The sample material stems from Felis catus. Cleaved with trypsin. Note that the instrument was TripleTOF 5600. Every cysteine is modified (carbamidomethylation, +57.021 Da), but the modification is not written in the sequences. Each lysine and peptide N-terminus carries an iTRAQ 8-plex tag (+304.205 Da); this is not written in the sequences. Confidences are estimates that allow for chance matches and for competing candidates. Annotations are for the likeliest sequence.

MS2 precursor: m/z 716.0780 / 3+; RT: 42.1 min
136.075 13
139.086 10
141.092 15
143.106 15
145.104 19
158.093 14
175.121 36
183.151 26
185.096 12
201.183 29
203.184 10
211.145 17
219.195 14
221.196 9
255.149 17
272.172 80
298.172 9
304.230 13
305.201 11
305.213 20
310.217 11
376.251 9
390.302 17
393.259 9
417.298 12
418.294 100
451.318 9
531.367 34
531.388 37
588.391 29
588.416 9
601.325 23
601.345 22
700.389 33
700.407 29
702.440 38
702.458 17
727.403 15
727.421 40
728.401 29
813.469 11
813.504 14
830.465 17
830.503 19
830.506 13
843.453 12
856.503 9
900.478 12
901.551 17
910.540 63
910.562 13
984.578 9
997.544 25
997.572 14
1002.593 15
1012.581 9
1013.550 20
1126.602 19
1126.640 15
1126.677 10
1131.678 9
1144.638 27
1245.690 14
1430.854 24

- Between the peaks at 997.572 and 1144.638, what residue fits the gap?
  Peak-to-peak difference 147.066; matches phenylalanine (F), residue mass 147.068.

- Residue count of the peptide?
  Length: 17 residues.

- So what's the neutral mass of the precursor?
  2145.212 Da; that is (m/z − 1.00728) times 3.

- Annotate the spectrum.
  158.09 -> y1-NH3, 175.12 -> y1, 183.15 -> int PI-CO, 211.15 -> int PI, 255.15 -> y2-NH3, 272.17 -> y2, 305.21 -> cleaved tag, 390.30 -> a1, 418.29 -> b1, 531.39 -> b2, 588.39 -> b3, 601.33 -> y5, 700.41 -> y6, 702.44 -> b4, 813.47 -> y7, 830.50 -> b5, 901.55 -> b6, 910.54 -> y8, 984.58 -> b7-H2O, 997.57 -> y9, 1002.59 -> b7, 1126.64 -> y10-H2O, 1144.64 -> y10, 1245.69 -> y11

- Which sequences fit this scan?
  LLGNQATFSPIVTVEPR
How sure: 0.99
Alternative assignments: n/a

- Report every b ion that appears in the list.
  b1, b2, b3, b4, b5, b6 and b7.

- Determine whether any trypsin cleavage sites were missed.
  Missed cleavages: none.